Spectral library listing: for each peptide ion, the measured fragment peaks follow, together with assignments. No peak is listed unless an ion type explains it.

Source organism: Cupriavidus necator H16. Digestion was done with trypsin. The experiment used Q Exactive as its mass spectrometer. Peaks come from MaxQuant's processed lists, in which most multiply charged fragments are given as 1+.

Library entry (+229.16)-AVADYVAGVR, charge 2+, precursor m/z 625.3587
112.088 4 (immonium R-NH3), 136.077 8 (immonium Y), 158.093 8 (y1-NH3), 175.120 23 (y1), 228.136 2 (int VAG)
230.172 37 (cleaved tag), 257.162 3 (y2-NH3), 273.214 7 (a1), 301.209 13 (b1), 314.184 4 (y3-NH3)
331.212 1 (y3), 372.283 3 (a2), 385.221 4 (y4-NH3), 400.278 7 (b2), 402.248 2 (y4)
449.205 2 (int VADY), 471.315 7 (b3), 586.342 25 (b4), 664.380 24 (y6), 721.410 2 (a5)
749.406 17 (b5), 779.408 3 (y7), 848.474 9 (b6), 850.445 7 (y8), 891.517 2 (a7)
919.510 3 (b7), 949.512 7 (y9), 976.532 7 (b8), 1249.714 100 (precursor)
Probability: 99%

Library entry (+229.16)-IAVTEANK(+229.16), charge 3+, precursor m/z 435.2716
102.056 44 (immonium E), 203.104 7 (int TE-CO), 213.088 5 (int TE-H2O), 230.172 93 (cleaved tag), 231.099 6 (int TE)
315.261 14 (a1), 343.256 35 (b1), 376.278 54 (y1), 386.298 7 (a2), 414.293 100 (b2)
429.268 5 (precursor-H2O+++), 473.295 16 (y2-NH3), 485.367 9 (a3), 490.321 55 (y2), 513.362 55 (b3)
544.332 5 (y3-NH3), 561.358 32 (y3), 596.399 49 (b4-H2O), 614.409 27 (b4), 672.390 5 (y4-H2O)
690.400 7 (y4), 715.458 8 (a5), 725.441 7 (b5-H2O), 743.451 23 (b5)
Probability: 99%

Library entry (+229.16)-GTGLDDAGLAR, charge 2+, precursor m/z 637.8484
112.088 8 (immonium R-NH3), 158.093 11 (y1-NH3), 175.120 38 (y1), 229.131 7 (y2-NH3), 230.172 100 (cleaved tag)
287.194 8 (b1), 487.301 36 (y5), 602.329 13 (y6), 673.373 10 (b5), 788.402 25 (b6)
916.459 18 (b8), 1001.551 4 (a9), 1029.544 4 (b9), 1274.697 64 (precursor)
Probability: 99%

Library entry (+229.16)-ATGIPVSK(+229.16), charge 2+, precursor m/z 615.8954
230.171 100 (cleaved tag), 273.213 15 (a1), 301.208 24 (b1), 374.262 4 (a2), 376.277 27 (y1)
402.256 12 (b2), 459.278 50 (b3), 463.309 24 (y2), 544.367 39 (y3-H2O), 562.377 6 (y3)
572.362 59 (b4), 659.430 100 (y4), 768.483 7 (b6), 772.514 4 (y5), 829.535 7 (y6)
855.517 3 (b7), 930.583 13 (y7)
Probability: 99%